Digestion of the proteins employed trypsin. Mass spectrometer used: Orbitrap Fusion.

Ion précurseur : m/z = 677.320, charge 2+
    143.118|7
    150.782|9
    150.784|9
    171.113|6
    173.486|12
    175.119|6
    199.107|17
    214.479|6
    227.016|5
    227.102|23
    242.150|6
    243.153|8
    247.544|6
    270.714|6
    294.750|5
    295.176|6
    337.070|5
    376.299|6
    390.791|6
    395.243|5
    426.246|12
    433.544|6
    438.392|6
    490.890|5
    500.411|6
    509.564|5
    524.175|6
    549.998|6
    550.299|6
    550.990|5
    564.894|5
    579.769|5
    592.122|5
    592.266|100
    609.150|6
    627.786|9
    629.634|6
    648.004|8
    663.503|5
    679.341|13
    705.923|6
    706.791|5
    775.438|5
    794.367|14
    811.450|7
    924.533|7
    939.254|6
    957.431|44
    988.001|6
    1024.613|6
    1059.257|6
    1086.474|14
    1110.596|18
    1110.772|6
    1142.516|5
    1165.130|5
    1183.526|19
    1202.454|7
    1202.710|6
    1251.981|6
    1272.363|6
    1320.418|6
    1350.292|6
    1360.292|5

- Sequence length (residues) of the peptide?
  Residues: 11.

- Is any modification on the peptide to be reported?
  No, there is none to report.

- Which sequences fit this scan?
  VAPEYDEFVER
Probability correct: 0.99

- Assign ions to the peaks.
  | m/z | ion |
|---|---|
| 592.266 | y9++ |
| 957.431 | y7+ |
| 1183.526 | y9+ |
| 1086.474 | y8+ |
| 794.367 | y6+ |
| 679.341 | y5+ |
| 627.786 | y10++ |
| 143.118 | a2+ |
| 175.119 | y1+ |
| 171.113 | b2+ |
| 550.299 | y4+ |

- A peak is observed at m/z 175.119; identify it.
  The peak at m/z 175.119 belongs to y1+, i.e. the last residue (R), charge 1+.